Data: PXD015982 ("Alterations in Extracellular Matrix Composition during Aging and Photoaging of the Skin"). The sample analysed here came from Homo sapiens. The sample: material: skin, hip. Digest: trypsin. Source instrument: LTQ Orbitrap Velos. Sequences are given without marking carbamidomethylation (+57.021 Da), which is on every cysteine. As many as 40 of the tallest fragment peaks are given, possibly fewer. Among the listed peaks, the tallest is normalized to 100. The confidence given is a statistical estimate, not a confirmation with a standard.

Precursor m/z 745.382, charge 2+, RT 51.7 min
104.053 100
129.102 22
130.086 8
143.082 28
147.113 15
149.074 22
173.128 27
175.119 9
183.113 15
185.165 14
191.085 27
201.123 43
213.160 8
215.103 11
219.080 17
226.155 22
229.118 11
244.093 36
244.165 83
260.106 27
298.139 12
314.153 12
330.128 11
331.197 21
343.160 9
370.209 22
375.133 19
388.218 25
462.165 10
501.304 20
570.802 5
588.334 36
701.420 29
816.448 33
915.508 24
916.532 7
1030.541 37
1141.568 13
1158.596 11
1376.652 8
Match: ISMQDVDLSLGSPK, very strong
Mods: none | Elemental formula: C63H108N16O23S | Calculated mass: 1488.7494 Da | Intensity explained: 87% | From protein: Neuroblast differentiation-associated protein AHNAK (AHNAK, Q09666) | Organism: Homo sapiens | Precursor neutral mass: 1488.749 Da | Stretches of unproven order: I1-S2
Peak labels: y1 = 147.113; y2 = 244.165; y3 = 331.197; y4 = 388.218; y5 = 501.304; y6 = 588.334; y7 = 701.420; y8 = 816.448; y9 = 915.508; y10 = 1030.541; y11 = 1158.596; b2 = 201.123; y1-H2O = 129.102; y1-NH3 = 130.086; y2-H2O = 226.155; y4-H2O = 370.209; y11-H2O(2+) = 570.802; b2-H2O = 183.113; b3-H2O = 314.153; a2 = 173.128; int(SM-CO) = 191.085; int(DV) = 215.103; int(SM) = 219.080; int(DL) = 229.118; int(QD) = 244.093; int(MQ) = 260.106; int(DVD) = 330.128; int(QDV) = 343.160; int(MQD) = 375.133; int(SMQD) = 462.165; immonium M = 104.053